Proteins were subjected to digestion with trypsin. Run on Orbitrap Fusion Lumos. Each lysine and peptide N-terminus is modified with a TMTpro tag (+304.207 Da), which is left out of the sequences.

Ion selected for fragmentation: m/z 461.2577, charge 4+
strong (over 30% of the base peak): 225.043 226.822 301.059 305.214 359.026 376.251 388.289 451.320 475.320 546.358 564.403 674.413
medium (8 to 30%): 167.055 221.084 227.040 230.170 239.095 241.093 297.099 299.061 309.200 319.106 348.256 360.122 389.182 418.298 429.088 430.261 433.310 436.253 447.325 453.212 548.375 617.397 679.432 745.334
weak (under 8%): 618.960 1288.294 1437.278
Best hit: AVAAGMNPM(+15.99)DLK (tentative, 60%); alternatively AVAAGM(+15.99)NPMDLK (tentative, 40%)
The doubt is over which residue is modified.
Precursor neutral mass: 1841.002 Da
Assignments, taking the likeliest candidate:
451.320,y1
564.403,y2
679.432,y3
376.251,b1
475.320,b2
546.358,b3
617.397,b4
674.413,b5
433.310,y1-H2O
348.256,a1
447.325,a2
360.122,internal PM(+15.99)D
305.214,tag ion